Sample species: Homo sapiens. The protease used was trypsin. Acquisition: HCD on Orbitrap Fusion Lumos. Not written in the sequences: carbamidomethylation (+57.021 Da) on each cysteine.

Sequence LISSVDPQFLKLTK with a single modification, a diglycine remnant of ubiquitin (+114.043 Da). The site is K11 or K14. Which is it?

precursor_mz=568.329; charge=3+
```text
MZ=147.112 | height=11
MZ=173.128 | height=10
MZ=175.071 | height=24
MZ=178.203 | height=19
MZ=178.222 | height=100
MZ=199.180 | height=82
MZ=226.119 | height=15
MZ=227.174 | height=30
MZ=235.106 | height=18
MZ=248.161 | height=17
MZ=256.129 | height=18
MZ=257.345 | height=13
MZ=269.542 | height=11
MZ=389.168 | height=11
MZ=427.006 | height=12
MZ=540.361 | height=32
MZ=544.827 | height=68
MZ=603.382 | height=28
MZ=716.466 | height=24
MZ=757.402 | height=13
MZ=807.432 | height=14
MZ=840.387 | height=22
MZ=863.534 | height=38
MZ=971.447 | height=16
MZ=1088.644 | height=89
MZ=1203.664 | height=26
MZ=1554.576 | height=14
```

A modification at K11 accounts for y1 at 147.112 and y2 at 248.161, whereas one at K14 does not. The modification lies on K11, hence LISSVDPQFLK(+114.04)LTK.

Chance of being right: 99%
Fragment ions: y1 = 147.112 | internal SS = 175.071 | a2 = 199.180 | internal PQ = 226.119 | b2 = 227.174 | y2 = 248.161 | internal SSVD = 389.168 | y8++ = 544.827 | y4 = 603.382 | y5 = 716.466 | y6 = 863.534 | y8 = 1088.644 | y9 = 1203.664